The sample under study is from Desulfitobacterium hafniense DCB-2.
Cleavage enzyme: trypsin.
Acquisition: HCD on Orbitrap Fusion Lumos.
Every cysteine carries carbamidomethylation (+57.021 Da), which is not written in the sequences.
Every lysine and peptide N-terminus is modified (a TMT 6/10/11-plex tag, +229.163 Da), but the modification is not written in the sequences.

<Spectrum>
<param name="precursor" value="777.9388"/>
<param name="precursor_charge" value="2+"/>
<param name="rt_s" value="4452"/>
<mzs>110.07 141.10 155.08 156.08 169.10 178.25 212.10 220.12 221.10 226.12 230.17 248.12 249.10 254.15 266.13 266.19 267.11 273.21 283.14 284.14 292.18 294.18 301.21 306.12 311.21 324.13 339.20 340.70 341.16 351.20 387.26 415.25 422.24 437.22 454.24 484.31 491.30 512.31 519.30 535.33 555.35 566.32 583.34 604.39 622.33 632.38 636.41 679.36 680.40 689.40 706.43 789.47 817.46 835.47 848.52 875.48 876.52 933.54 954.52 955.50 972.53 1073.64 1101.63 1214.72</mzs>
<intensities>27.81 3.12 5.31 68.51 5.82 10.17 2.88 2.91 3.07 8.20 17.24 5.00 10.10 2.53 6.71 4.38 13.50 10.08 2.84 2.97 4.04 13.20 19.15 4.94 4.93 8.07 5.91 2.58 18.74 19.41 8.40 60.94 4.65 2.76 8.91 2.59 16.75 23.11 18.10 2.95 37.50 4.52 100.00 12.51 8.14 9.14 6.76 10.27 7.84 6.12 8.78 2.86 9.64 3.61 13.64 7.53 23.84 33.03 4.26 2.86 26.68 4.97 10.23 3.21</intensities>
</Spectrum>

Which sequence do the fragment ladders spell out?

The precursor sits at m/z 777.9388 with charge 2+, so the neutral mass is 1553.863 Da.

y ladder, starting at 19.018 for water plus a proton, read from the C-terminus:
y1 156.08: +137.06 = H
y2 284.14: +128.06 = Q
y3 341.16: +57.02 = G
y4 454.24: +113.08 = L/I
y6 622.33: +168.09 = a gap that could be A + P
y7 679.36: +57.03 = G
y9 875.48: +196.12 = a gap that could be P + V
y10 972.53: +97.05 = P
From the last y ion to the whole peptide (MH+): 582.34 = residues not identified by this step

b series (read from the N-terminus; start 1.007, a proton):
b1 301.21: +300.20 = A with the terminal +229.16
b2 415.25: +114.04 = N
b3 512.31: +97.06 = P
b4 583.34: +71.03 = A
b5 680.40: +97.06 = P
b7 876.52: +196.12 = a gap that could be P + V
b8 933.54: +57.02 = G
b10 1101.63: +168.09 = a gap that could be A + P
b11 1214.72: +113.09 = L/I
What is left from the last b ion to MH+ less water: 322.14 = residues not identified by this step

The steps fix ANPAP<196.12>G<168.09>LGQH, where a mass stands for residues that they leave open. Read L as L or I.

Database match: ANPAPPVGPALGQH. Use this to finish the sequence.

Gap 196.12 -> PV (196.121)
Gap 168.09 -> PA (168.090)
Whole peptide: calculated 1553.852 Da, measured 1553.863.

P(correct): 99%
Fragment annotation: 110.07 [imm(H)], 141.10 [int. PA-28], 155.08 [int. GP], 156.08 [y1], 169.10 [int. PA], 212.10 [int. NP], 226.12 [int. GPA], 230.17 [cleaved tag], 254.15 [int. PVG], 266.13 [y2-18], 267.11 [y2-17], 273.21 [a1], 283.14 [int. NPA], 284.14 [y2], 294.18 [int. PPV], 301.21 [b1], 324.13 [y3-17], 339.20 [int. GPAL], 341.16 [y3], 351.20 [int. PPVG], 387.26 [a2], 415.25 [b2], 422.24 [int. PVGPA], 437.22 [y4-17], 454.24 [y4], 484.31 [a3], 512.31 [b3], 519.30 [int. PAPPVG], 535.33 [int. PVGPAL], 555.35 [a4], 566.32 [b4-17], 583.34 [b4], 622.33 [y6], 679.36 [y7], 680.40 [b5], 848.52 [a7], 875.48 [y9], 876.52 [b7], 933.54 [b8], 955.50 [y10-17], 972.53 [y10], 1073.64 [a10], 1101.63 [b10], 1214.72 [b11]